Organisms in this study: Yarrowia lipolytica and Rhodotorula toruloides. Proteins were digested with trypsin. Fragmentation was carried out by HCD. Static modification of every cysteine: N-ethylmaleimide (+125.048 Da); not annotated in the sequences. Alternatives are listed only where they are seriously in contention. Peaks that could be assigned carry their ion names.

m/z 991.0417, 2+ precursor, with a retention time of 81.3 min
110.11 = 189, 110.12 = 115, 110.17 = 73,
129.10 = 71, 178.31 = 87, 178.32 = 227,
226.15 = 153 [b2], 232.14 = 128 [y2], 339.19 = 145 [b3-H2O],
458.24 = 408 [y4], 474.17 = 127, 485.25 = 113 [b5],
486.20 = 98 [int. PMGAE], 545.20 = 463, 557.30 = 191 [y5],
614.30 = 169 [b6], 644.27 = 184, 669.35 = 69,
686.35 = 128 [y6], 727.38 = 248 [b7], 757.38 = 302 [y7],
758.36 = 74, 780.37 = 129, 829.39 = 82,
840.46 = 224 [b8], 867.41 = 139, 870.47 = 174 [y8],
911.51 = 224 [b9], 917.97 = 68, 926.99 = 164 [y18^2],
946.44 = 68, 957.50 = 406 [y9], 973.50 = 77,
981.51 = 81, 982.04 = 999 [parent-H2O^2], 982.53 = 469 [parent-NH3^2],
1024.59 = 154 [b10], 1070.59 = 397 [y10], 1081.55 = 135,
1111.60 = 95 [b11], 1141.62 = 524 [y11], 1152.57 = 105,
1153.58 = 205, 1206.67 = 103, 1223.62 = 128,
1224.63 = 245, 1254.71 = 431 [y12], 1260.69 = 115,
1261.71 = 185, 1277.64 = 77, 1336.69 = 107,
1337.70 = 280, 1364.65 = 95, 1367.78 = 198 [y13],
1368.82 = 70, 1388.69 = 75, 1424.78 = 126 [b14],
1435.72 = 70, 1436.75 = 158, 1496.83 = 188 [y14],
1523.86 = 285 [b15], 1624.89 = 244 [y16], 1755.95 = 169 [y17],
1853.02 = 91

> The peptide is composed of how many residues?
It has 19 residues.

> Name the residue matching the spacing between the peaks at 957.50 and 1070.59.
Here the gap is 113.09, a match for leucine or isoleucine (L/I) with its residue mass of 113.08.

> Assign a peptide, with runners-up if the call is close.
KPMGAEILALSIAEVPEGR
Confidence: 0.99

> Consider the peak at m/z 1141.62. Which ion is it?
The peak at m/z 1141.62 is assigned to y11, which represents the last 11 residues (ALSIAEVPEGR), charge 1+.